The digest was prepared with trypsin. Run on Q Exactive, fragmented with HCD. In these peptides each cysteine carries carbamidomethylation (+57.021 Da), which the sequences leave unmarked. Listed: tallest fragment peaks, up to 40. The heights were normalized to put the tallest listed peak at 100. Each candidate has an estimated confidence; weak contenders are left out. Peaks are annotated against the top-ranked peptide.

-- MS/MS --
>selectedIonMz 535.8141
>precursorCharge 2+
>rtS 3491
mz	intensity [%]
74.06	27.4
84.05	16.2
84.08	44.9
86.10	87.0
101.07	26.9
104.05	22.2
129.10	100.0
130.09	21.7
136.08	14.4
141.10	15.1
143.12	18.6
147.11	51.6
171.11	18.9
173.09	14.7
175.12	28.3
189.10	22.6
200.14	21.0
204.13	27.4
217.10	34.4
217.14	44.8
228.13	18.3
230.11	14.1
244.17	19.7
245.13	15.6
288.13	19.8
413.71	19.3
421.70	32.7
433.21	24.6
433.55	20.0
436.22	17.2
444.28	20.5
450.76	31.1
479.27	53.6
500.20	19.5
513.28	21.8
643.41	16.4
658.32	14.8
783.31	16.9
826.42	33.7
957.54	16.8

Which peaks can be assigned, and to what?
84.05 immonium E-H2O, 84.08 immonium K-NH3, 86.10 immonium L/I, 129.10 y1-H2O+, 130.09 y1-NH3+, 143.12 a2+, 147.11 y1+, 171.11 b2+, 200.14 a3+, 228.13 b3+, 444.28 y4+, 450.76 y9++, 479.27 y10++, 643.41 y6+, 957.54 y10+

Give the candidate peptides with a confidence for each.
LGGAEAKPSLK (99%)

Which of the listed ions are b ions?
b2 and b3.

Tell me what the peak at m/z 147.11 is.
The ion observed at m/z 147.11 is y1+. It represents the last residue (K), charge 1+.

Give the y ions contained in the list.
y1, y4, y6, y9 and y10.

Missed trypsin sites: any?
Zero missed sites.